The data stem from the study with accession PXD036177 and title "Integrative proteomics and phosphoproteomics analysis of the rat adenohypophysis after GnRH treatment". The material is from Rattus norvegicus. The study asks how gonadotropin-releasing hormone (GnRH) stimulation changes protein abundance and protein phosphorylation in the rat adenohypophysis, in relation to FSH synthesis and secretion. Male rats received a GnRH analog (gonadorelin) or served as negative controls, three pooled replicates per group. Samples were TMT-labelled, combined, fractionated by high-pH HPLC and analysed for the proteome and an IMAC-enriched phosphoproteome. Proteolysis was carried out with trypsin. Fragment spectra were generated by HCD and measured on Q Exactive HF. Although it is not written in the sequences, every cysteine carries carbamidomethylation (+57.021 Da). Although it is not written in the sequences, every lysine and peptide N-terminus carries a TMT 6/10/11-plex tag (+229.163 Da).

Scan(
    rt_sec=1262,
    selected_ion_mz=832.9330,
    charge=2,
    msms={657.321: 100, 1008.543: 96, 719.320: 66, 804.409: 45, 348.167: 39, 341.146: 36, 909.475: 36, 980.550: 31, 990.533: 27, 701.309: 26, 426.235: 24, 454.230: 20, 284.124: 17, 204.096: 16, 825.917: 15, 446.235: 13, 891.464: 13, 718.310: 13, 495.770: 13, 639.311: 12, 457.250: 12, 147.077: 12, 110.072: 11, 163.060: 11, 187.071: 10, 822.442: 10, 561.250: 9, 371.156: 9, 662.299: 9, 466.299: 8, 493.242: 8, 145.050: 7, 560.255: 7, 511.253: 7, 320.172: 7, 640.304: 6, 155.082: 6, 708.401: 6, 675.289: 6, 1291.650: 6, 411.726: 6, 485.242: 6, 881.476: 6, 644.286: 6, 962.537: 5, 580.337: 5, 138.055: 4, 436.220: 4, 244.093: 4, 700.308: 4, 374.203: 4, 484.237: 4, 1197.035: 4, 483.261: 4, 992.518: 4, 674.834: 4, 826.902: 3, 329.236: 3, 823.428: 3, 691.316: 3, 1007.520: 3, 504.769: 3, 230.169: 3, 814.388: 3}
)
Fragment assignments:
110.07 imm H
147.08 y1
155.08 int PG
187.07 y2-NH3
204.10 y2
230.17 intact tag
244.09 int GEG
284.12 int PGE
329.24 b1
341.15 int PGEG
374.20 y4
454.23 int PGEGL
466.30 b2
485.24 y5-H2O
495.77 b7-H2O^2
504.77 b7^2
511.25 int PGEGLG
580.34 b3
639.31 y7-H2O
640.30 y7-NH3
657.32 y7
674.83 b11^2
708.40 b4
822.44 b5
881.48 a6
891.46 b6-H2O
909.48 b6
980.55 a7
990.53 b7-H2O
1008.54 b7
1291.65 b10
Shortlist:
1. VHNQNSVPGEGLGQ 0.99
Modified residues: only the fixed ones
Chemical formula: C67[13C]4H114N21[15N]O24
Calculated monoisotopic mass: 1663.8481 Da
Error: +2.0 ppm
Matched intensity: 58%
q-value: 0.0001
Observed mass: 1663.851 Da
Order not fixed by the main ion series: P8-E10